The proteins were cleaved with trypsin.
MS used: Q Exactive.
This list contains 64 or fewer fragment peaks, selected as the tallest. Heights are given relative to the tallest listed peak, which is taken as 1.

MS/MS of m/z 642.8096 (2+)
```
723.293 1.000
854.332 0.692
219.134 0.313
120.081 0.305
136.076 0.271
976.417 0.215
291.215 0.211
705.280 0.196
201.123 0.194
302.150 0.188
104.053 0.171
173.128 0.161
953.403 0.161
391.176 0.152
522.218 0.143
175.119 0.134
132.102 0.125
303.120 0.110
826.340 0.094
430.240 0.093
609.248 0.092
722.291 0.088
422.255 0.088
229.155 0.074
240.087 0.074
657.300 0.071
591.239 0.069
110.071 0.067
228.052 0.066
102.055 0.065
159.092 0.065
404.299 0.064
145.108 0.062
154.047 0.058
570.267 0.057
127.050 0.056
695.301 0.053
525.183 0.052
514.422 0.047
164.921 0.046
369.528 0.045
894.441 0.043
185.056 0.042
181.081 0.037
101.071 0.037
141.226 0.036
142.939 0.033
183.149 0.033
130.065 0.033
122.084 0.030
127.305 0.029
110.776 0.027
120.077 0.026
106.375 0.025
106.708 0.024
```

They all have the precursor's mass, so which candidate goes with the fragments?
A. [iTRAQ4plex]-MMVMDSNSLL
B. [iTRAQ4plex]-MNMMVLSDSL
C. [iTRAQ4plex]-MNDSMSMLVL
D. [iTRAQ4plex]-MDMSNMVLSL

Best fit: D
b and y ions matched: 2 for A, 2 for B, 2 for C and 9 for D.

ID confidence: confident
Peak assignments:
- y1, 132.102
- y2, 219.134
- y8, 894.441
- b2, 391.176
- b3, 522.218
- b4, 609.248
- b5, 723.293
- b6, 854.332
- b7, 953.403
- y2-H2O, 201.123
- b4-H2O, 591.239
- b5-H2O, 705.280
- a5, 695.301
- a6, 826.340
- Imm-M, 104.053
- cleaved tag, 145.108